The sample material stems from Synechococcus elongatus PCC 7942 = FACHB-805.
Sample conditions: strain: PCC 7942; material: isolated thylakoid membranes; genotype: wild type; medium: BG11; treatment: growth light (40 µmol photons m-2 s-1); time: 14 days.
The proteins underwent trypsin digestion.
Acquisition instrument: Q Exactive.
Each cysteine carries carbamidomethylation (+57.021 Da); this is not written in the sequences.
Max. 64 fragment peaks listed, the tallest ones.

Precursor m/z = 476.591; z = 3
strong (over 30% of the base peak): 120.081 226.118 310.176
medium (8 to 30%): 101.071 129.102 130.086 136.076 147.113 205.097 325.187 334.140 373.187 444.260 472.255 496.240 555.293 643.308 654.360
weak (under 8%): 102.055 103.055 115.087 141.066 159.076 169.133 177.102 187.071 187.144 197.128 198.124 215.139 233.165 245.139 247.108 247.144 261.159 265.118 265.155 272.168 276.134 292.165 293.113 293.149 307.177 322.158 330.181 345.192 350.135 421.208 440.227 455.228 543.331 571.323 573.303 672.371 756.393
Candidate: VPQFVTLFGEYK
Probability correct: 99%
Formula: C70H102N14O18
Monoisotopic mass: 1426.7497 Da
Share of listed intensity explained: 93%
Bond coverage: 9 of 11
Observed mass: 1426.751 Da
Order not shown by the fragments: V1-P2, G9-E10
Peak annotations:
m/z 101.071: imm Q
m/z 102.055: imm E
m/z 120.081: imm F
m/z 129.102: y1-H2O+
m/z 130.086: y1-NH3+
m/z 136.076: imm Y
m/z 147.113: y1+
m/z 159.076: internal-GE-CO
m/z 169.133: a2+
m/z 177.102: internal-FG-CO
m/z 187.071: internal-GE
m/z 187.144: internal-TL-CO
m/z 197.128: b2+
m/z 198.124: internal-PQ-CO
m/z 205.097: internal-FG
m/z 215.139: internal-TL
m/z 226.118: internal-PQ
m/z 233.165: internal-LF-CO
m/z 247.144: internal-FV
m/z 261.159: internal-LF
m/z 265.118: internal-EY-CO
m/z 276.134: internal-QF
m/z 292.165: y2-H2O+
m/z 293.113: internal-EY
m/z 293.149: y2-NH3+
m/z 307.177: b3-H2O+
m/z 310.176: y2+
m/z 322.158: y5++
m/z 325.187: b3+
m/z 334.140: internal-FGE
m/z 350.135: internal-GEY
m/z 373.187: internal-PQF
m/z 421.208: y3-H2O+
m/z 444.260: a4+
m/z 455.228: b4-NH3+
m/z 472.255: b4+
m/z 496.240: y4+
m/z 543.331: a5+
m/z 571.323: b5+
m/z 573.303: internal-PQFVT
m/z 643.308: y5+
m/z 654.360: b6-H2O+
m/z 672.371: b6+
m/z 756.393: y6+